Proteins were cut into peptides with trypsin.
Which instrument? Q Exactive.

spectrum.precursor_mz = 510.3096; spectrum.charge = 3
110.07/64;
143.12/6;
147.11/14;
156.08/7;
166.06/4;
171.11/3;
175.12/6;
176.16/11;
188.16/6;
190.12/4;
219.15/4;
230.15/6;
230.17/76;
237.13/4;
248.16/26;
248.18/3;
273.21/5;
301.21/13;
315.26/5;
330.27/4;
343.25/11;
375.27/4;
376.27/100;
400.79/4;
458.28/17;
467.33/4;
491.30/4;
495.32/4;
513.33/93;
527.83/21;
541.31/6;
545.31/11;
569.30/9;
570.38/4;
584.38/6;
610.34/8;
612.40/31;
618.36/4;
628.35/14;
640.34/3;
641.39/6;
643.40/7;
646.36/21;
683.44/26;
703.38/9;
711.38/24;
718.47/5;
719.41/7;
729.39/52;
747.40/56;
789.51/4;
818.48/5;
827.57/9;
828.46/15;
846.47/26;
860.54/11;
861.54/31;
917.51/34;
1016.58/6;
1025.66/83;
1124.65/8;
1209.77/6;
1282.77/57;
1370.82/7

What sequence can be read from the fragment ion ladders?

Precursor at m/z 510.3096 and 3+, hence neutral mass 1527.907 Da.

Series: y; read from: C-terminus; start: water plus a proton (19.018):
y1 376.27: +357.25 = K(+229.16)
y2 513.33: +137.06 = H
y3 612.40: +99.07 = V
y4 683.44: +71.04 = A
From the last y ion up to MH+: 845.47 = a stretch of undetermined residues

b series, reading in from the N-terminus, initial value a proton (1.007):
b1 343.25: +342.24 = L/I with the terminal +229.16
b2 458.28: +115.03 = D
b3 545.31: +87.03 = S
b4 646.36: +101.05 = T
b5 747.40: +101.04 = T
b6 846.47: +99.07 = V
b7 917.51: +71.04 = A
b8 1016.58: +99.07 = V
From the final b ion to the whole peptide (MH+ minus water): 494.32 = a gap (could be H + K(+229.16), in either order)

The peptide in the match is [+229.1629]-LDSTTVAVHK[+229.1629], at 1527.903 Da by calculation. Note that the steps do not separate L from I.

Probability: 99%
Marked peaks: imm(H) = 110.07; VA-CO internal = 143.12; VA internal = 171.11; intact tag = 230.17; VH internal = 237.13; a1 = 315.26; b1 = 343.25; y1 = 376.27; b2 = 458.28; y2-H2O = 495.32; y2 = 513.33; b3 = 545.31; y3 = 612.40; a4 = 618.36; b4-H2O = 628.35; b4 = 646.36; y4 = 683.44; a5 = 719.41; b5-H2O = 729.39; b5 = 747.40; a6 = 818.48; b6-H2O = 828.46; b6 = 846.47; b7 = 917.51; b8 = 1016.58